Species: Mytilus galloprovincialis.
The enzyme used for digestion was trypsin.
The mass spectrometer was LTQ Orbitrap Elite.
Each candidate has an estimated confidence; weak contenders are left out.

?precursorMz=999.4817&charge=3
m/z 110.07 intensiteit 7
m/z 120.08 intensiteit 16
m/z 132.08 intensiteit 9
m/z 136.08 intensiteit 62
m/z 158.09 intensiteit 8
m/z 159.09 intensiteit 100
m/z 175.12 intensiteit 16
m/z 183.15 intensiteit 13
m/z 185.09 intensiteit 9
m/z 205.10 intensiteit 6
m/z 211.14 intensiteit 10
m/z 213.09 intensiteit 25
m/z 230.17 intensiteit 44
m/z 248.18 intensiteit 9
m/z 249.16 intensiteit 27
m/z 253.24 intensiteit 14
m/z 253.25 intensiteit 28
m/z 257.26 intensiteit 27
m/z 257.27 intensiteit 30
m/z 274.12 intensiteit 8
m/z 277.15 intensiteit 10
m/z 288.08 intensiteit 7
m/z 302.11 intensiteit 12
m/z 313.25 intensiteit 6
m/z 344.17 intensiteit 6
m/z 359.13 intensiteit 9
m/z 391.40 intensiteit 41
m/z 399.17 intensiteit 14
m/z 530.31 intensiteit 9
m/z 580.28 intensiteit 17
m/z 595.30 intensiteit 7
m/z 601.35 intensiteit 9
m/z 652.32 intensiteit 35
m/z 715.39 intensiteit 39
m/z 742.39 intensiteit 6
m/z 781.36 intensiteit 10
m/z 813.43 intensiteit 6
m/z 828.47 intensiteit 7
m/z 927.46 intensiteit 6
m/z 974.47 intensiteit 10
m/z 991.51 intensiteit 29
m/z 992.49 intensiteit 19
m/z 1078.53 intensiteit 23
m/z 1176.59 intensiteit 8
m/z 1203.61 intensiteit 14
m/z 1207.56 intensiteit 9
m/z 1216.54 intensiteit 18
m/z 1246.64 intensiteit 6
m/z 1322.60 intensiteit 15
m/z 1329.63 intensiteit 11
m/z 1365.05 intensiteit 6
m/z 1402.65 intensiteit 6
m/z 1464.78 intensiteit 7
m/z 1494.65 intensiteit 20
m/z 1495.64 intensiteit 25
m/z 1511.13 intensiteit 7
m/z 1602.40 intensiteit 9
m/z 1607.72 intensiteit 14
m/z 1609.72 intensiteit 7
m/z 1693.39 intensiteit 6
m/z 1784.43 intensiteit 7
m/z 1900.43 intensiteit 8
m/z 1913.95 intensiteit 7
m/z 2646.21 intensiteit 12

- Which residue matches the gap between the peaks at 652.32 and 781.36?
  The step is 129.04; glutamate (E) has residue mass 129.04 and matches it.

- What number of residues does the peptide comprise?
  Its length is 24 residues.

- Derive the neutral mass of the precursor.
  2995.423 Da; that is (m/z − 1.00728) times 3.

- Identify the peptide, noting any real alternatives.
  1) YLNAK[TMT6plex]GDPDWLGDDESPLEGFSWR [almost certain, 99%]

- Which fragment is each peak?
  120.08 F immonium; 136.08 Y immonium; 158.09 y1-NH3; 159.09 W immonium; 175.12 y1; 183.15 int. PL-CO; 185.09 int. SP; 205.10 int. GF; 211.14 int. PL; 213.09 int. DP; 230.17 cleaved tag; 249.16 a2; 274.12 int. SW; 277.15 b2; 288.08 int. GDD; 302.11 int. DW; 344.17 y2-NH3; 399.17 int. PDW; 530.31 int. K[TMT6plex]GD; 595.30 y4; 601.35 int. AK[TMT6plex]GD; 652.32 y5; 781.36 y6; 974.47 y8-NH3; 991.51 y8; 1078.53 y9; 1203.61 b9; 1207.56 y10; 1322.60 y11; 1402.65 b23-H2O 2+; 1494.65 y13; 1495.64 y13 M+1; 1607.72 y14

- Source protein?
  Atlastin (MGAL_10B030732, A0A8B6CTY3), residues 75 to 98.